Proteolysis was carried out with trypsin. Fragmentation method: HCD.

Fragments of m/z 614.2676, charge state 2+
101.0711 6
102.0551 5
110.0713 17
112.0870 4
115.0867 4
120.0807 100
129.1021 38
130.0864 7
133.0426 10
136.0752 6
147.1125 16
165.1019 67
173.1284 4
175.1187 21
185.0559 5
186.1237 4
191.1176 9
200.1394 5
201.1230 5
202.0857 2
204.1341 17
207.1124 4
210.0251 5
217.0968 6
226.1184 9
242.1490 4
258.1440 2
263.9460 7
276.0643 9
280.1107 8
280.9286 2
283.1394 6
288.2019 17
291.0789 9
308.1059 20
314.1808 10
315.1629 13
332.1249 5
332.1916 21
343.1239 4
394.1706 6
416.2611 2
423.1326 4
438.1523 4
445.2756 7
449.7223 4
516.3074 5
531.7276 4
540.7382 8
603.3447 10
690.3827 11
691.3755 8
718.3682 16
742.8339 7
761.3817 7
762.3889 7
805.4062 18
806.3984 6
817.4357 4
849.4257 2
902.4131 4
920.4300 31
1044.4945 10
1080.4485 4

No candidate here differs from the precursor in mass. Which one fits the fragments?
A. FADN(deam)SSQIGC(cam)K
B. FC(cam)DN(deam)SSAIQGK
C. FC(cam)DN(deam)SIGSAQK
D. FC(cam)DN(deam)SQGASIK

B, i.e. FC(cam)DN(deam)SSAIQGK. b and y ions matched to peaks: 3 for A, 12 for B, 9 for C and 9 for D.

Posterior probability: 99%
Fragment ions: Imm-Q at 101.0711; Imm-F at 120.0807; y(1)-H2O at 129.1021; y(1)-NH3 at 130.0864; Imm-C(cam) at 133.0426; y(1) at 147.1125; y(2)-H2O at 186.1237; y(2) at 204.1341; IQ internal at 242.1490; C(cam)D internal at 276.0643; a(2) at 280.1107; b(2) at 308.1059; y(3)-H2O at 314.1808; y(3)-NH3 at 315.1629; y(3) at 332.1916; b(3) at 423.1326; y(4) at 445.2756; y(5) at 516.3074; y(10)-H2O(2+) at 531.7276; y(10)(2+) at 540.7382; y(6) at 603.3447; y(7) at 690.3827; y(8) at 805.4062; y(9)-H2O at 902.4131; y(9) at 920.4300